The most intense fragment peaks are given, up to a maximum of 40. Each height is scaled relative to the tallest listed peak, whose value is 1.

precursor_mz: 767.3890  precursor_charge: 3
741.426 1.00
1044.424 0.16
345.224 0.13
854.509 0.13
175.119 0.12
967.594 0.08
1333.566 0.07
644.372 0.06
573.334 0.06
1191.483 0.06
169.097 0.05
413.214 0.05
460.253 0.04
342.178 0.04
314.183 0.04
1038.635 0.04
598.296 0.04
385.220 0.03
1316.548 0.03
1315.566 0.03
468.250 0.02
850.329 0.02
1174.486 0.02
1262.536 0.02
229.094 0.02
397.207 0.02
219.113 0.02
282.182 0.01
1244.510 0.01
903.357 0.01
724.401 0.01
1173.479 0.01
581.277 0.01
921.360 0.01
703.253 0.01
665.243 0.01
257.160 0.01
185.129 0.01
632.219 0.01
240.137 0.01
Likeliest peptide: GGGGLAGQSDEDFAALLPALDAVR - firm
Modifications: none; Formula: C99H158N28O35; Error: +0.3 ppm; Backbone bonds with an ion: 15 of 23; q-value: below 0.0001; Order not fixed by the main ion series: G7-Q8, S9-D12, A22-V23
Peak assignments: y7 (741.426) | b12 (1044.424) | y3 (345.224) | y8 (854.509) | y1 (175.119) | y9 (967.594) | b15 (1333.566) | y6 (644.372) | y5 (573.334) | b13 (1191.483) | internal-PA (169.097) | b6 (413.214) | y4 (460.253) | b5 (342.178) | a5 (314.183) | y10 (1038.635) | b8 (598.296) | a6 (385.220) | b15-NH3 (1316.548) | b15-H2O (1315.566) | b13-H2O isotope (1174.486) | b14 (1262.536) | b4 (229.094) | internal-PALD (397.207) | internal-FA (219.113) | internal-LPA (282.182) | b14-H2O (1244.510) | y7-NH3 (724.401) | b13-H2O (1173.479) | y2-NH3 (257.160) | internal-LA (185.129)

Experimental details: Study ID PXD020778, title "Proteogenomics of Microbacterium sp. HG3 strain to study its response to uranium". This one is from Microbacterium sp. Experimental condition: strain: HG3. Digest: trypsin. The data come from Q Exactive HF.